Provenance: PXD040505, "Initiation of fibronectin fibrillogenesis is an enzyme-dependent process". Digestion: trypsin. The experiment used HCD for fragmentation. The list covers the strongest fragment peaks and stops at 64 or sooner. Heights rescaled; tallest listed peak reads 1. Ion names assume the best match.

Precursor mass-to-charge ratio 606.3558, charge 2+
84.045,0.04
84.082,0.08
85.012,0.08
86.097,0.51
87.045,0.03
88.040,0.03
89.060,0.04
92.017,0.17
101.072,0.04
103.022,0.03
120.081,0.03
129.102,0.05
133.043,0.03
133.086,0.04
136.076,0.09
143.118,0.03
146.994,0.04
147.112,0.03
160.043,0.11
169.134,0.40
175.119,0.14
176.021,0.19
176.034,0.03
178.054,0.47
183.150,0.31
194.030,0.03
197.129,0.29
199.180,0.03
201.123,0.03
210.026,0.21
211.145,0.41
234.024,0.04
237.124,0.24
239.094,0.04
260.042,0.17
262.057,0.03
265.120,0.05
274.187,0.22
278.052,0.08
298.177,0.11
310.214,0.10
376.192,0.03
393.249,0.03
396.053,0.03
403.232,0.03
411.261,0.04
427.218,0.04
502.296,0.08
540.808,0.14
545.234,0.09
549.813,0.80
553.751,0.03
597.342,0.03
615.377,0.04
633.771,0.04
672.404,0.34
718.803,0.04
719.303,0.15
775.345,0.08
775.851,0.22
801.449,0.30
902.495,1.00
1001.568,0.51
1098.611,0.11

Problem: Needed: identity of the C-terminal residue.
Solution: Arginine, symbol R.

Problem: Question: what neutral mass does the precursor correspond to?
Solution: Mass (neutral) 1210.697 Da, computed as (m/z − 1.00728) × 2.

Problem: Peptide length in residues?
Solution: The peptide has 11 residues.

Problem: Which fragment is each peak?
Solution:
m/z 175.119: y1
m/z 274.187: y2
m/z 403.232: y3
m/z 502.296: y4
m/z 615.377: y5
m/z 672.404: y6
m/z 801.449: y7
m/z 902.495: y8
m/z 1001.568: y9
m/z 1098.611: y10
m/z 549.813: y10++
m/z 211.145: b2
m/z 310.214: b3
m/z 411.261: b4
m/z 540.808: y10-H2O++
m/z 393.249: b4-H2O
m/z 183.150: a2
m/z 169.134: internal PV-CO
m/z 197.129: internal PV
m/z 201.123: internal VT
m/z 298.177: internal PVT
m/z 427.218: internal PVTE
m/z 84.045: imm. E-H2O
m/z 86.097: imm. L/I

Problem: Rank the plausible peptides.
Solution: {"LPVTEGLVEVR": 0.99}

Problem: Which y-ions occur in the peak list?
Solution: y1, y2, y3, y4, y5, y6, y7, y8, y9 and y10.

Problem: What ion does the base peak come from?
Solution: m/z 902.495 is identified as y8, representing the last 8 residues (TEGLVEVR), charge 1+.